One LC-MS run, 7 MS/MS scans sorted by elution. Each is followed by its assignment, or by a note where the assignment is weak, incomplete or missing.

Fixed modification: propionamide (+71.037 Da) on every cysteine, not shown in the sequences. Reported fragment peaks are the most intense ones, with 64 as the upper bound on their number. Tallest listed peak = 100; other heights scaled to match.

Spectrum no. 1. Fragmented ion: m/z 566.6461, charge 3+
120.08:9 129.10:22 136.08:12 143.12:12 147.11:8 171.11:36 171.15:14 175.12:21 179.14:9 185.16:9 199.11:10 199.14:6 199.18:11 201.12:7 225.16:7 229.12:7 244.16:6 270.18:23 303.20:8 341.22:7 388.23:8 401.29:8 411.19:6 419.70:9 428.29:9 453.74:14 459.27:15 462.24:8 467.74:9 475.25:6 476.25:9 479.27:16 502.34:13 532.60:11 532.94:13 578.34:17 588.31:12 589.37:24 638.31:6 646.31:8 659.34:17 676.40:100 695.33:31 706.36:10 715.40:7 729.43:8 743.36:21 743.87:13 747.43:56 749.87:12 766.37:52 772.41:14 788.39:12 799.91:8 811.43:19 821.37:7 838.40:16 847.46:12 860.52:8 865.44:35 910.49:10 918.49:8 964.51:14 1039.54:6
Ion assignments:
| m/z | ion |
|---|---|
| 175.12 | y1 +R |
| 401.29 | y3 +LL |
| 502.34 | y4 +T |
| 589.37 | y5 +S |
| 676.40 | y6 +S |
| 747.43 | y7 +A |
| 860.52 | y8 +L |
| 838.40 | b7 |
| 419.70 | b7++ |
| 476.25 | b8++ +L |
| 729.43 | y7-H2O |
| 479.27 | y9-NH3++ |
| 225.16 | b2-NH3 |
| 706.36 | b6-H2O |
| 821.37 | b7-NH3 |
| 411.19 | b7-NH3++ |
| 467.74 | b8-NH3++ |
Likeliest peptide: LKHEDTNLASSTLLR
Conf.: 98%
Close rivals: none found
Elemental formula: C72H124N22O25 | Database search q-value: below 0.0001

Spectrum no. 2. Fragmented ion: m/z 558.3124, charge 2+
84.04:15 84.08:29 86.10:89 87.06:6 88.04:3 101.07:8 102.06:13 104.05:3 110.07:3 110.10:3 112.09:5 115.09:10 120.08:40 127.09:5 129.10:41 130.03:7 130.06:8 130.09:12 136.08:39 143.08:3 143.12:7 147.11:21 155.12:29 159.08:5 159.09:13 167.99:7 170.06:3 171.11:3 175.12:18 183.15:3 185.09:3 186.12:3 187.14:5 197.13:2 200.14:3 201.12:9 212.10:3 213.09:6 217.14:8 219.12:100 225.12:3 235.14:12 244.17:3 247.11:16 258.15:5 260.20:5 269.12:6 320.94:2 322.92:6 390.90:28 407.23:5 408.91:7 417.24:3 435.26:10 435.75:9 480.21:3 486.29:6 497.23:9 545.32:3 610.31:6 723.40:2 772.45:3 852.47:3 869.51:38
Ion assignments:
| m/z | ion |
|---|---|
| 147.11 | y1 +K |
| 260.20 | y2 +L |
| 772.45 | y7 |
| 869.51 | y8 +P |
| 435.26 | y8++ |
| 247.11 | b2 +M[+15.9949]V |
| 129.10 | y1-H2O |
| 130.09 | y1-NH3 |
| 219.12 | a2 |
| 269.12 | int PNG |
| 497.23 | int PNGLD |
| 610.31 | int PNGLDI |
| 84.08 | immonium K-NH3 |
| 86.10 | immonium L/I |
| 87.06 | immonium N |
| 88.04 | immonium D |
| 104.05 | immonium M |
Likeliest peptide: M[+15.9949]VPNGLDILK
Conf.: 90%
Close rivals: none found
Elemental formula: C49H86N12O15S | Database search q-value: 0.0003

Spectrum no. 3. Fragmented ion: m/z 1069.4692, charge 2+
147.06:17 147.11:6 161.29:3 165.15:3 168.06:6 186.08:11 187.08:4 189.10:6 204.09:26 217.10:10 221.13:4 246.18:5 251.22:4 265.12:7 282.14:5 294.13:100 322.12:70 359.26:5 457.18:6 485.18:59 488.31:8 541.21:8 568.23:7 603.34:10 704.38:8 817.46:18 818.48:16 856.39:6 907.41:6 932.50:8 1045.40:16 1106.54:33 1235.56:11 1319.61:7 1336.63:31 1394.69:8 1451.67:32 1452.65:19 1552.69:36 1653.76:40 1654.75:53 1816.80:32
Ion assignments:
| m/z | ion |
|---|---|
| 147.11 | y1 +K |
| 246.18 | y2 +V |
| 359.26 | y3 +I |
| 488.31 | y4 +E |
| 603.34 | y5 +D |
| 704.38 | y6 +T |
| 817.46 | y7 +L |
| 932.50 | y8 +D |
| 1106.54 | y9 +C |
| 1235.56 | y10 +E |
| 1336.63 | y11 +T |
| 1451.67 | y12 +D |
| 1552.69 | y13 +T |
| 1653.76 | y14 +T |
| 1816.80 | y15 +Y |
| 322.12 | b2 +CF |
| 485.18 | b3 +Y |
| 1319.61 | y11-NH3 |
| 568.23 | b4-H2O |
| 147.06 | a1 |
| 294.13 | a2 |
| 265.12 | int YT |
Likeliest peptide: CFYTTDTECDLTDEIVK
Conf.: 99%
Close rivals: none found
Elemental formula: C91H140N20O35S2 | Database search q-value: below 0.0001

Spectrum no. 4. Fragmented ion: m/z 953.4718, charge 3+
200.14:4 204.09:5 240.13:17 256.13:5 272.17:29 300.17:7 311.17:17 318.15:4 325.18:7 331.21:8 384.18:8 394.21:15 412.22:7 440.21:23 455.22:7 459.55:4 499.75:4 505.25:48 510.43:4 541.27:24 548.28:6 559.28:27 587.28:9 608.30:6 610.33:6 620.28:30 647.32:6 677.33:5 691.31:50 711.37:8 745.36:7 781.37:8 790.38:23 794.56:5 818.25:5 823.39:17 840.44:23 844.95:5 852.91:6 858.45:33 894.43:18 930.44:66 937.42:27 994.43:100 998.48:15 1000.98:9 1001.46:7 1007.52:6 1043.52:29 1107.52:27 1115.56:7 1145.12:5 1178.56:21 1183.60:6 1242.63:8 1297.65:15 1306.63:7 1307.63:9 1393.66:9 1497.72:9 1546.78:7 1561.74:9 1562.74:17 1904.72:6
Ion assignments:
| m/z | ion |
|---|---|
| 331.21 | y3 +GVR |
| 505.25 | y4 +C |
| 620.28 | y5 +D |
| 691.31 | y6 +A |
| 790.38 | y7 +V |
| 937.42 | y8 +M[+15.9949] |
| 994.43 | y9 +G |
| 1107.52 | y10 +L |
| 1178.56 | y11 +A |
| 1306.63 | y13 +GA |
| 1393.66 | y14 +S |
| 1561.74 | y16 +PA |
| 781.37 | y16++ |
| 1000.98 | y20++ |
| 300.17 | b2 +WL |
| 610.33 | b6 |
| 711.37 | b7 +T |
| 858.45 | b8 +F |
| 1297.65 | b12 |
| 930.44 | y9-CH4SO |
| 1043.52 | y10-CH4SO |
| 1242.63 | y13-CH4SO |
| 840.44 | b8-H2O |
| 272.17 | a2 |
| 240.13 | int PAA |
| 256.13 | int PAS |
| 311.17 | int PAAA |
| 318.15 | int LGM[+15.9949] |
| 325.18 | int PVQ |
| 384.18 | int PASGA |
| 412.22 | int PAAAT |
| 440.21 | int PVQD |
| 455.22 | int PASGAA |
| 559.28 | int PAAATF |
| 608.30 | int PVQDPA |
| 1307.63 | y13 13C |
Likeliest peptide: WLPAAATFPVQDPASGAALGM[+15.9949]VADCGVR
Conf.: 99%
Close rivals: none found
Elemental formula: C126H196N34O38S2 | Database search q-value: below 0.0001

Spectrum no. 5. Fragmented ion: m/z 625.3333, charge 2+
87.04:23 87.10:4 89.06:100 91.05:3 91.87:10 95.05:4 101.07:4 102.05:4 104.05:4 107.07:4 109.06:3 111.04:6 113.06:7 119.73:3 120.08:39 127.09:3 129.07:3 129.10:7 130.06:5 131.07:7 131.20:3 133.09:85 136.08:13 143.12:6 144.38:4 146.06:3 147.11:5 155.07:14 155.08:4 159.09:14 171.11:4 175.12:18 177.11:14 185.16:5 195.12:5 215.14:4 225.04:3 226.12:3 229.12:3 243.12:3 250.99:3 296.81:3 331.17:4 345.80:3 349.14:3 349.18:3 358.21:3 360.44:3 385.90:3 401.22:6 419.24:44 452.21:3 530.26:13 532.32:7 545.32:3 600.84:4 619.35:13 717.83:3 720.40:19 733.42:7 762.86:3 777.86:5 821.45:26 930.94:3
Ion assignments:
| m/z | ion |
|---|---|
| 175.12 | y1 +R |
| 419.24 | y3 +PF |
| 532.32 | y4 +I |
| 619.35 | y5 +S |
| 720.40 | y6 +T |
| 821.45 | y7 +T |
| 530.26 | b5 |
| 358.21 | int IPF |
| 101.07 | immonium Q |
| 120.08 | immonium F |
Likeliest peptide: [-17.0265]-QFGLTTSIPFR
Conf.: 99%
Close rivals: none found
Elemental formula: C59H88N14O16 | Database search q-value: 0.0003

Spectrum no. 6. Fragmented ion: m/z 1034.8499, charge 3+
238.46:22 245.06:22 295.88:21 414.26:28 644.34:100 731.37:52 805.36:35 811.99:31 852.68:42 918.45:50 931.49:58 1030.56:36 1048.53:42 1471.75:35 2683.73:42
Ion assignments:
| m/z | ion |
|---|---|
| 644.34 | y6 |
| 731.37 | y7 +S |
| 931.49 | y9 +SL |
| 1030.56 | y10 +V |
| 1471.75 | y14 |
| 805.36 | b8 |
| 918.45 | b9 +L |
Likeliest peptide: M[+15.9949]GVEAVMALLEGTPDTPACVVSLSGNQAVR
Conf.: 30%
Close rivals: MGVEAVM[+15.9949]ALLEGTPDTPACVVSLSGNQAVR (30%)
Positional isomers that this scan does not fully resolve.

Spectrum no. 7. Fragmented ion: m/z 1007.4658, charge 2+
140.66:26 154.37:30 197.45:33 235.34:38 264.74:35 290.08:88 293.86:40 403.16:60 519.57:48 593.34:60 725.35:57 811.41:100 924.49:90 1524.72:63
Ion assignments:
| m/z | ion |
|---|---|
| 593.34 | y5 |
| 811.41 | y7 +SM |
| 924.49 | y8 +L |
| 1524.72 | y13 |
| 290.08 | b2 +CD |
| 403.16 | b3 +L |
Likeliest peptide: CDLSNEEDILSMFSAIR
Conf.: 90%
Close rivals: none found
Elemental formula: C84H136N22O31S2 | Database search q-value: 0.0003

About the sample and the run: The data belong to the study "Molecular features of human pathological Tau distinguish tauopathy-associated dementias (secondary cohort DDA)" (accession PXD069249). The sample was obtained from Homo sapiens. Brain homogenised, sarkosyl-insoluble fraction isolated, FASP digestion with trypsin, C18 desalting; nanoLC (120 min gradient, C18) on Q Exactive, label-free DDA with HCD. The sample: material: brain tissue, Brodmann area 39; extract: sarkosyl-insoluble fraction; clinical group: Pick's disease. Enzymatic digestion was performed using trypsin. Fragment spectra were generated by HCD and measured on Q Exactive HF.